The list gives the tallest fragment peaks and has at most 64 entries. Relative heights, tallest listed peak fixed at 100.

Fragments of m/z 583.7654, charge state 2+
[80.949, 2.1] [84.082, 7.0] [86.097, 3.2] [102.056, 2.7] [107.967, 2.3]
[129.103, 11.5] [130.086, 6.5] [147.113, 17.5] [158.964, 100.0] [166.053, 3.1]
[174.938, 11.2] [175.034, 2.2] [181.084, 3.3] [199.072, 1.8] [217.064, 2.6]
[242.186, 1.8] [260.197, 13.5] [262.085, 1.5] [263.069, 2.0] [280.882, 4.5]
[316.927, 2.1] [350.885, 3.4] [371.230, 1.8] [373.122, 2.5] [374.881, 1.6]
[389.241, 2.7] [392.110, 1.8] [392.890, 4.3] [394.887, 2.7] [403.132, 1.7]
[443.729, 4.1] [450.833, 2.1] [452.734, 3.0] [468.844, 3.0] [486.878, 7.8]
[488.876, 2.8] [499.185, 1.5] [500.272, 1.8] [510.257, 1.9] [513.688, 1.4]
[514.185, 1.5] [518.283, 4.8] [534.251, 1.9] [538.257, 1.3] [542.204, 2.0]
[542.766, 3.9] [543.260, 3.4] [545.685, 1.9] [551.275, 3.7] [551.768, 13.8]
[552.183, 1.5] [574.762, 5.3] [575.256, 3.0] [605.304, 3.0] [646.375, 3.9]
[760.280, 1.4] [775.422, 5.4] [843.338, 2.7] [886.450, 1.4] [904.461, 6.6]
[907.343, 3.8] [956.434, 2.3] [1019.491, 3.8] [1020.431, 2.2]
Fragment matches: y1 = 147.113 | y2 = 260.197 | y3 = 389.241 | y4 = 518.283 | y5 = 646.375 | y6 = 775.422 | y7 = 904.461 | y7^2 = 452.734 | y8 = 1019.491 | y8^2 = 510.257 | b2 = 263.069 | b3 = 392.110 | b7 = 907.343 | b8 = 1020.431 | y1-H2O = 129.103 | y1-NH3 = 130.086 | y2-H2O = 242.186 | y3-H2O = 371.230 | y4-H2O = 500.272 | y7-H2O = 886.450 | y7-H2O^2 = 443.729 | b2-CH4SO = 199.072 | b6-H2O = 760.280 | b7-CH4SO = 843.338 | precursor-CH4SO^2 = 551.768 | precursor-H2O^2 = 574.762 | precursor-NH3^2 = 575.256 | imm K-NH3 = 84.082 | imm L/I = 86.097 | imm E = 102.056
Rank 1: M(+15.99)N(+0.98)EEKEELK (confidence 99%)
Modified residues: oxidation on M1 and deamidation on N2
Elemental formula: C47H79N11O21S
Calculated monoisotopic mass: 1165.5173 Da
Mass error: -0.9 ppm
Explained intensity: 42%
Cleavages seen: 8 of 8
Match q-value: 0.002
Taxon: Homo sapiens
Neutral mass: 1165.516 Da
Residues whose order the peaks leave open: none

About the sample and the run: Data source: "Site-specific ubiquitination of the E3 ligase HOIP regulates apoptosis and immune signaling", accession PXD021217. Taxon: Homo sapiens. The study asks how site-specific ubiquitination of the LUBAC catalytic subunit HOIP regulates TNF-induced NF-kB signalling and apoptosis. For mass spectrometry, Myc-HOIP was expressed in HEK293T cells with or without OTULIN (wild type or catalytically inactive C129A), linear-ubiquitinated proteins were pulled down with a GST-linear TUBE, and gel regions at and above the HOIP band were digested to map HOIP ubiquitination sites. Experimental condition: strain: HEK293T; material: cells; extract: GST-linear TUBE pulldown, in-gel tryptic digest. The digest was prepared with trypsin. The spectra come from Q Exactive, and fragmentation was by HCD.